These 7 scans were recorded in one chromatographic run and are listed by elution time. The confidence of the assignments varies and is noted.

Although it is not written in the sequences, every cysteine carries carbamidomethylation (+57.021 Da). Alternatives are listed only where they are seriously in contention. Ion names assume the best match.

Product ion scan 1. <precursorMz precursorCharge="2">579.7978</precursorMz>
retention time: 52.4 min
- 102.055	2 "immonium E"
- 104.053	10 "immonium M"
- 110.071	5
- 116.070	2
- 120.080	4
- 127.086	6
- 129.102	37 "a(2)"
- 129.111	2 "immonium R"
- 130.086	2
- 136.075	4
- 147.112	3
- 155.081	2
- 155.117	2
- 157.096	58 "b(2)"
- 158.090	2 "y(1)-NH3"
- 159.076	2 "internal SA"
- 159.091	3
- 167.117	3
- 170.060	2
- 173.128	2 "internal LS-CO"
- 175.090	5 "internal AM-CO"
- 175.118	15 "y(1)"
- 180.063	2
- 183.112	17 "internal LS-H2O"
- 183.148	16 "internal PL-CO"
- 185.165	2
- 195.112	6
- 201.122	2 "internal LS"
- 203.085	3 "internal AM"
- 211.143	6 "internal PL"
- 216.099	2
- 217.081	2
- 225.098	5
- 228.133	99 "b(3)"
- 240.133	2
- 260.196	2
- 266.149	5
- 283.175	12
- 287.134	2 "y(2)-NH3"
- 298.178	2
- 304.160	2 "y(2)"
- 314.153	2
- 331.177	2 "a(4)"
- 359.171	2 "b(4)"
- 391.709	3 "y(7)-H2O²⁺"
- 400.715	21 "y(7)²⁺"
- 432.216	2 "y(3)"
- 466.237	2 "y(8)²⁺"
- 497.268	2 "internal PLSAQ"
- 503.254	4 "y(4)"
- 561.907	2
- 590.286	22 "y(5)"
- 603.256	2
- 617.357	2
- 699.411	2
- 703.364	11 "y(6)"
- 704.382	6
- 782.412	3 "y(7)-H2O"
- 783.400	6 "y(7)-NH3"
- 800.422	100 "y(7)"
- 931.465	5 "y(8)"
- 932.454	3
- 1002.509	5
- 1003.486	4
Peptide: GVAMPLSAQER
Chance of being right: 99%
Other possibilities: none

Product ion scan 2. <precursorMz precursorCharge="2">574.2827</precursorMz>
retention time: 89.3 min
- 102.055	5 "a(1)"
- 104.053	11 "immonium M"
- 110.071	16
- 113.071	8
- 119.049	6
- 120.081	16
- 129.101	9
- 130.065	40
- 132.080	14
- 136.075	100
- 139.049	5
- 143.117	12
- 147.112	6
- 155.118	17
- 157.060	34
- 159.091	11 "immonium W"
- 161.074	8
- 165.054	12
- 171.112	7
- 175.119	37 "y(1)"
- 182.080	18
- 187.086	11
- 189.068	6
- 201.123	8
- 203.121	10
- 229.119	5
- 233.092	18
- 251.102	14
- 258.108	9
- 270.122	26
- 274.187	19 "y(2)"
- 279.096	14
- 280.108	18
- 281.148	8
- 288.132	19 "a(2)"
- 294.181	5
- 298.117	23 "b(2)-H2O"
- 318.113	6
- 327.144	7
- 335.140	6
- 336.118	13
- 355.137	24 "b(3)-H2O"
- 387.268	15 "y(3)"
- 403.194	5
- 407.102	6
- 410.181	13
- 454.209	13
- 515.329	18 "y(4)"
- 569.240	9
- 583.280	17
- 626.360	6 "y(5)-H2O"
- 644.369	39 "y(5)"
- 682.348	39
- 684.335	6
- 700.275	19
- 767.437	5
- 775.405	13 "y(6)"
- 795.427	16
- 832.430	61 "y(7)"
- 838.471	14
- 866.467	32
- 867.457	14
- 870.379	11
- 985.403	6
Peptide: EWGMEQIVR
Chance of being right: 99%
Other possibilities: none

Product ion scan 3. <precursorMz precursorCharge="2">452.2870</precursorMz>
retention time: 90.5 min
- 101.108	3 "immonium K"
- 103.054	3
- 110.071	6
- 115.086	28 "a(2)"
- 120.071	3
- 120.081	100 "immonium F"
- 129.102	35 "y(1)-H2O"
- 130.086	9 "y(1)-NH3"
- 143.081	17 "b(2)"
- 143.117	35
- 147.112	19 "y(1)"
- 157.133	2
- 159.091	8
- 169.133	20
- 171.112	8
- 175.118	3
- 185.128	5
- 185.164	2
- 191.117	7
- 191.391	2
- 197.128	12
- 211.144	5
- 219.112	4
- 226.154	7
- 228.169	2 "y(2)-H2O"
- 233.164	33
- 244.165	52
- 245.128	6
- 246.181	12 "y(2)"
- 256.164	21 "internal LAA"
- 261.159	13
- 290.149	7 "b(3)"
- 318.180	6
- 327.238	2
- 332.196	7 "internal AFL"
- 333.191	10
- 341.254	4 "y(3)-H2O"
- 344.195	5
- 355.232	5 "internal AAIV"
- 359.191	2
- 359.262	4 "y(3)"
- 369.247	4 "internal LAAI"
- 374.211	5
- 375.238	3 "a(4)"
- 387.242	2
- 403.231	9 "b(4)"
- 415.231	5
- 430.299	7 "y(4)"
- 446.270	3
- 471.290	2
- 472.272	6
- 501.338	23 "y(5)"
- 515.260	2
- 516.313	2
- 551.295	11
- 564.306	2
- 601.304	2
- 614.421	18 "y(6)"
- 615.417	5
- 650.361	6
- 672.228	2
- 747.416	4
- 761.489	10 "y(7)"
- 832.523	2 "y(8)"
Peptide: AAFLAAIVK
Chance of being right: 99%
Other possibilities: none

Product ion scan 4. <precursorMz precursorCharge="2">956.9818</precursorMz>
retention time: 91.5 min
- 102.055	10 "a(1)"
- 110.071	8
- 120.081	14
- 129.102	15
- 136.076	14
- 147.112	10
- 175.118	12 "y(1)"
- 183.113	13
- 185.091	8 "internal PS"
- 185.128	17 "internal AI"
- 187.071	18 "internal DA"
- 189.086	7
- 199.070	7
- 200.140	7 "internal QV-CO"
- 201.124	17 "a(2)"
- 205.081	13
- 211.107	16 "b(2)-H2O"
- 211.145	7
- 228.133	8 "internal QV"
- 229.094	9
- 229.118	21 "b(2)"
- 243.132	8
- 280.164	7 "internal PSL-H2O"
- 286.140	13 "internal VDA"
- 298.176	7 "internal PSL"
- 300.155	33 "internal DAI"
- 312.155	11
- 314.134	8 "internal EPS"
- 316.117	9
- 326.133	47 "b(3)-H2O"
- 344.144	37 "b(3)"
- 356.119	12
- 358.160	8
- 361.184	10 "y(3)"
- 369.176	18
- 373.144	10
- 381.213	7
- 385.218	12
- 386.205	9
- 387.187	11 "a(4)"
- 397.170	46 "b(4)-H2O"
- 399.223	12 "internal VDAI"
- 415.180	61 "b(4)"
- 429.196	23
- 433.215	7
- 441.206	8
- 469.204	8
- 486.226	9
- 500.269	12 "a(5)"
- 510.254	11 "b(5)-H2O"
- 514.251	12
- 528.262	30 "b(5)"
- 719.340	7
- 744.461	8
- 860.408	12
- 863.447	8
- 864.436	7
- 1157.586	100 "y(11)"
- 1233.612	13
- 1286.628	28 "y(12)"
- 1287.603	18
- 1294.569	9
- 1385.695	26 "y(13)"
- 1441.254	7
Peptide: EVDAIVEPSLSQVNAGER
Chance of being right: 99%
Other possibilities: none

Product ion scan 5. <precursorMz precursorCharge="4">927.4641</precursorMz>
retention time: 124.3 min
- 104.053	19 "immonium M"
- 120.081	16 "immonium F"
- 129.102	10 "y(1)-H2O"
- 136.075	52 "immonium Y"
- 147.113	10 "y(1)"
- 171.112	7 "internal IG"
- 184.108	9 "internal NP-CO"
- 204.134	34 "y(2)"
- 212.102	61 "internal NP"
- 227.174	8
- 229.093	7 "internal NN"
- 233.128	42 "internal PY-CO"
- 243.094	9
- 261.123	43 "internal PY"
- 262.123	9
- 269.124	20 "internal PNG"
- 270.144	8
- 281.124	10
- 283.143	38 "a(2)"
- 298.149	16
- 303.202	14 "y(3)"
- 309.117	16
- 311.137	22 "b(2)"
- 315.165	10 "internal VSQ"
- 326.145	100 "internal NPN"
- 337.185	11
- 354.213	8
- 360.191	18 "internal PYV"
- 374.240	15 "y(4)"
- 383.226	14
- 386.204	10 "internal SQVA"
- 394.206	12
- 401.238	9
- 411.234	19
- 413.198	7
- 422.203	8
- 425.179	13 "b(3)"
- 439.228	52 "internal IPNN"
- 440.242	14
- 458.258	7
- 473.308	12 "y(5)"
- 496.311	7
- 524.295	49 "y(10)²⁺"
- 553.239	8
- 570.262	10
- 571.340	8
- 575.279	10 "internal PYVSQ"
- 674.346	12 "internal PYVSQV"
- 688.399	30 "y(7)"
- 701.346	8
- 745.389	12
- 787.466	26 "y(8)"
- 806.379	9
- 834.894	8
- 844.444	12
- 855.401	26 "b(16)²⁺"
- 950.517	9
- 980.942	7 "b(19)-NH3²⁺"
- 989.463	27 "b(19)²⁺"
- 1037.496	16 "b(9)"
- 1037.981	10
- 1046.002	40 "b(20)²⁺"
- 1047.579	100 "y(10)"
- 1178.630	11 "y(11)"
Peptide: YFNPIGAHHTGTIGENPNGIPNNLMPYVSQVAVGK
Chance of being right: 90%
Other possibilities: none

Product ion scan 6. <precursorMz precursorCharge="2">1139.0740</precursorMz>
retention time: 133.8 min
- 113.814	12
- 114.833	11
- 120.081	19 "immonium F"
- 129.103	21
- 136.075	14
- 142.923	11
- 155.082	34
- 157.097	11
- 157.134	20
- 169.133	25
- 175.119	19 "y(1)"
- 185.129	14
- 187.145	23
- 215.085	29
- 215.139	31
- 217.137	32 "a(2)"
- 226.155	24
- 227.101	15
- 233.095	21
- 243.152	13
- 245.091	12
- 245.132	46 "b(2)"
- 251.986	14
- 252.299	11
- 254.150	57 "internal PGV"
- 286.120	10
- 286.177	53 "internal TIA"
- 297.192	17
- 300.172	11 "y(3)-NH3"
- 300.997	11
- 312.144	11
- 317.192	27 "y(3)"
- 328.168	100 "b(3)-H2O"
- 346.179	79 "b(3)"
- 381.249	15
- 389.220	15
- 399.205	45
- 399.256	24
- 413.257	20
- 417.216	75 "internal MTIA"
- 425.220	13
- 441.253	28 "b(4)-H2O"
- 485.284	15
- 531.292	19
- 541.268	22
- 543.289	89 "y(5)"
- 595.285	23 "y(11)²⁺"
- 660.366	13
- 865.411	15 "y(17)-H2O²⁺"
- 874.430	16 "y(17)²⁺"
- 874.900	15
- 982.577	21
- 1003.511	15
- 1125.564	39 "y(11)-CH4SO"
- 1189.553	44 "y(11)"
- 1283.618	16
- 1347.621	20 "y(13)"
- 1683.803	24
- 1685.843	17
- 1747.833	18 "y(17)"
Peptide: IMTIAPGVFGTPMM(+15.99)ASLPEAAR
Chance of being right: 45%
Other possibilities: IMTIAPGVFGTPM(+15.99)MASLPEAAR [40%]
Positional isomers that this scan does not fully resolve.

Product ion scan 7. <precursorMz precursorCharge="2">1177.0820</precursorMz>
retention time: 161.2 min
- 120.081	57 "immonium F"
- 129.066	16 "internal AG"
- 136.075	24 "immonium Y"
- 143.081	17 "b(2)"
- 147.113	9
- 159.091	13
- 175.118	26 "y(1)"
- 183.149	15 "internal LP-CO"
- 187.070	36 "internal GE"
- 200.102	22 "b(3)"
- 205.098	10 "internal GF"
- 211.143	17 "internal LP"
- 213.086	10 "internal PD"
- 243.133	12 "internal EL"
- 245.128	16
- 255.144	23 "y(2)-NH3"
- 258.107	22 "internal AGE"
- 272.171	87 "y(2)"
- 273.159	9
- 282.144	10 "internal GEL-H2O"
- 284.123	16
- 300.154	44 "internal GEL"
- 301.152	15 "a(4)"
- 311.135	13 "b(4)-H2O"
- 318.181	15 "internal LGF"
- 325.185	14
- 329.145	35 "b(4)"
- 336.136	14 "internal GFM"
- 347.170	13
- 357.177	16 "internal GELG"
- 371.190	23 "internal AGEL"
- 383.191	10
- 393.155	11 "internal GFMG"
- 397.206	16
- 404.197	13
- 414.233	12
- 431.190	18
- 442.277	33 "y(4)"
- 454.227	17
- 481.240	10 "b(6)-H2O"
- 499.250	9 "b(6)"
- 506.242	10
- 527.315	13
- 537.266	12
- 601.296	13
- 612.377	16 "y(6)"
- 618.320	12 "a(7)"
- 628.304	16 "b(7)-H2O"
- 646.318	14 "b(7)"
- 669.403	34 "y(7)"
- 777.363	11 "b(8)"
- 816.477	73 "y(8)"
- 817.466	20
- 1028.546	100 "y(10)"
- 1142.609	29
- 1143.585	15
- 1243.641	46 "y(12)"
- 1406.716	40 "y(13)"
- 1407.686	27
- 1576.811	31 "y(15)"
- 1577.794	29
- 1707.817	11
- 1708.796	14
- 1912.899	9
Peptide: AAGELGFMGLYTNPDFGGLGLPR
Chance of being right: 99%
Other possibilities: none

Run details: The peptides come from proteins digested with trypsin. Instrument and fragmentation method: Q Exactive, HCD.